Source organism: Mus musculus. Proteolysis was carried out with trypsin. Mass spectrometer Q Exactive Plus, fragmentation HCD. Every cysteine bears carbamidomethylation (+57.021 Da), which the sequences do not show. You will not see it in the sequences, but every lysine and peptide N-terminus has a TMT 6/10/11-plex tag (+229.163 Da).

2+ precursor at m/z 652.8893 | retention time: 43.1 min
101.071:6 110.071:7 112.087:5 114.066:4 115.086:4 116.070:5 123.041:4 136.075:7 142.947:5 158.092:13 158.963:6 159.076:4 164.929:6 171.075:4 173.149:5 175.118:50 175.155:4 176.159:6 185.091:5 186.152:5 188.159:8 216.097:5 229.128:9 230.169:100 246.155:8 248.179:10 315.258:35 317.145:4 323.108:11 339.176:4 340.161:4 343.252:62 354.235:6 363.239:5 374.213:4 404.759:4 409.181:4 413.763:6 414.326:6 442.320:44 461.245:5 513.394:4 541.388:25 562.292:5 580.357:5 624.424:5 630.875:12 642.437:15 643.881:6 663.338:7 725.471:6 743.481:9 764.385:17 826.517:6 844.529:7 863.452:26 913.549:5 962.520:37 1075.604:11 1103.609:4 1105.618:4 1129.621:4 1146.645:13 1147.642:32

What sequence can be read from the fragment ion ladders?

Given a precursor m/z of 652.8893 and a charge of 2+, the neutral mass equals 1303.764 Da.

y ladder, starting at 19.018 for water plus a proton, read from the C-terminus:
y1 175.118: +156.100 = R
y2 246.155: +71.037 = A
y3 374.213: +128.058 = Q
y4 461.245: +87.032 = S
y5 562.292: +101.047 = T
y6 663.338: +101.046 = T
y7 764.385: +101.047 = T
y8 863.452: +99.067 = V
y9 962.520: +99.068 = V
The gap from the last y ion to the whole peptide (MH+) is 342.25, which corresponds to L/I with the terminal +229.16

b series, read from the N-terminus, starting from a proton (1.007):
b1 343.252: +342.245 = L/I with the terminal +229.16
b2 442.320: +99.068 = V
b3 541.388: +99.068 = V
b4 642.437: +101.049 = T
b5 743.481: +101.044 = T
b6 844.529: +101.048 = T

Match: LVVTTTSQAR, calculated mass 1303.766 Da. These steps cannot tell L from I.

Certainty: confident
Peak identities: {"230.169": "whole tag", "343.252": "b1", "175.118": "y1", "442.320": "b2", "962.520": "y9", "315.258": "a1", "863.452": "y8", "541.388": "b3", "764.385": "y7", "642.437": "b4", "158.092": "y1-NH3", "229.128": "y2-NH3", "743.481": "b5", "246.155": "y2", "844.529": "b6", "663.338": "y6", "643.881": "precursor-H2O^2", "826.517": "b6-H2O", "725.471": "b5-H2O", "101.071": "immonium Q", "414.326": "a2", "913.549": "b7-H2O", "461.245": "y4", "216.097": "internal SQ", "562.292": "y5", "112.087": "immonium R-NH3", "624.424": "b4-H2O", "317.145": "internal TSQ", "374.213": "y3", "513.394": "a3"}